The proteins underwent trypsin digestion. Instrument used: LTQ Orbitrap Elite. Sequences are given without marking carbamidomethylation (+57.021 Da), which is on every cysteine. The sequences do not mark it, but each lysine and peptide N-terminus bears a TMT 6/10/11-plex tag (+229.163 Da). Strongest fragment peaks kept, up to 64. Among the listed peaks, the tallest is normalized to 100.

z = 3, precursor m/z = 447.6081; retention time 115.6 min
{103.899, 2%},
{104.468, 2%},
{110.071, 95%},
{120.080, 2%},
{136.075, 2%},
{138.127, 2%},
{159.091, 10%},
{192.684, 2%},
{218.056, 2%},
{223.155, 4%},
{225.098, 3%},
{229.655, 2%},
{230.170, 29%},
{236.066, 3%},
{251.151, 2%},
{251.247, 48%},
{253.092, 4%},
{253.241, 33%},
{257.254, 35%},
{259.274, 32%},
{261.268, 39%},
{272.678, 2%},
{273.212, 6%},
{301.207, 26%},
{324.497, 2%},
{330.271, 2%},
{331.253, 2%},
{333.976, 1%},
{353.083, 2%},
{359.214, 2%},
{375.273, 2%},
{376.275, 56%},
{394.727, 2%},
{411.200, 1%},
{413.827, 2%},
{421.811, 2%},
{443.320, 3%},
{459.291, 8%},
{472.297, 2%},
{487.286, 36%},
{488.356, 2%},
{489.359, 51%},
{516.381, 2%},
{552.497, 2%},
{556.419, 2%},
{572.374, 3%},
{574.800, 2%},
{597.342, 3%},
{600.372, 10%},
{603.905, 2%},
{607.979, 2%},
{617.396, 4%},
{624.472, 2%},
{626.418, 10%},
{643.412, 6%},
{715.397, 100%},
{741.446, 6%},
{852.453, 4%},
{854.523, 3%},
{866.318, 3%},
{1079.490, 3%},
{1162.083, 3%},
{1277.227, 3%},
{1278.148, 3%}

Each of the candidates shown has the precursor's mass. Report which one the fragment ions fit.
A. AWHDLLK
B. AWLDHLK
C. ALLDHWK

Option B.

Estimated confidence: 99%
Assigned peaks: imm H at 110.071; imm W at 159.091; internal HL-CO at 223.155; internal DH-CO at 225.098; tag ion at 230.170; internal HL at 251.151; internal DH at 253.092; a1 at 273.212; b1 at 301.207; y1 at 376.275; a2 at 459.291; b2 at 487.286; y2 at 489.359; a3 at 572.374; b3 at 600.372; y3 at 626.418; b4 at 715.397; y4 at 741.446; b5 at 852.453; y5 at 854.523